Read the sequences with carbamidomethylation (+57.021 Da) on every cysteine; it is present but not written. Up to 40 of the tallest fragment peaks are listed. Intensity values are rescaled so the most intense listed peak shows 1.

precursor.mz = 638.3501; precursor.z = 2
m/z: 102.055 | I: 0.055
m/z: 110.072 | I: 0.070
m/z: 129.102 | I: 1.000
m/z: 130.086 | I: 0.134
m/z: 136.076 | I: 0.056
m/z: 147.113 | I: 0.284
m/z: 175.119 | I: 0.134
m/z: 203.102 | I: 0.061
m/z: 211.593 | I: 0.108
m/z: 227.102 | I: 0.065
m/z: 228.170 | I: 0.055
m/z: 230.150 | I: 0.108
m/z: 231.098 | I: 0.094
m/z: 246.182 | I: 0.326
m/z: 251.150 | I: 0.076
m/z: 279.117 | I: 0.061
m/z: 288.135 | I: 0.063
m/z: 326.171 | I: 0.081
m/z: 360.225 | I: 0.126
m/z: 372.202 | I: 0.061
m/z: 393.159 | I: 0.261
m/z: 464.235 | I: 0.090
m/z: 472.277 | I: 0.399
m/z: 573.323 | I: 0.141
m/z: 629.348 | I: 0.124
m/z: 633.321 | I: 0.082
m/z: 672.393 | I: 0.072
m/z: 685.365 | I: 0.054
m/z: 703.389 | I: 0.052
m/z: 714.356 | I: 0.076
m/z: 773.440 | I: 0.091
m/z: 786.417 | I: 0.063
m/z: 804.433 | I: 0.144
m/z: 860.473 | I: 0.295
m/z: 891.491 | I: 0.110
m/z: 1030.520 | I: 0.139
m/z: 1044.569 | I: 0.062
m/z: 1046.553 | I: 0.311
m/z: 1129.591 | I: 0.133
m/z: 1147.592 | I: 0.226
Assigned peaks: y1 147.113 | y2 246.182 | y4 472.277 | y5 573.323 | y6 672.393 | y7 773.440 | y8 860.473 | y9 1046.553 | y10 1147.592 | b2 230.150 | b7 804.433 | b9 1030.520 | b10 1129.591 | y1-H2O 129.102 | y1-NH3 130.086 | y2-H2O 228.170 | b6-H2O 685.365 | b7-H2O 786.417 | precursor-H2O++ 629.348 | int PE 227.102 | int TW 288.135 | int PEV 326.171 | Imm-E 102.055
Call: KTWSTVTPEVK - 99%
Mods: none
Molecular formula: C58H94N14O18
Monoisotopic mass: 1274.6871 Da
Error: -1.1 ppm
Intensity explained: 73%
Measured neutral mass: 1274.686 Da

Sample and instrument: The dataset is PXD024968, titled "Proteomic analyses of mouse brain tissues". The sample was taken from Mus musculus. Protein cleavage by trypsin. For these measurements the instrument was Q Exactive HF and fragmentation was done by HCD.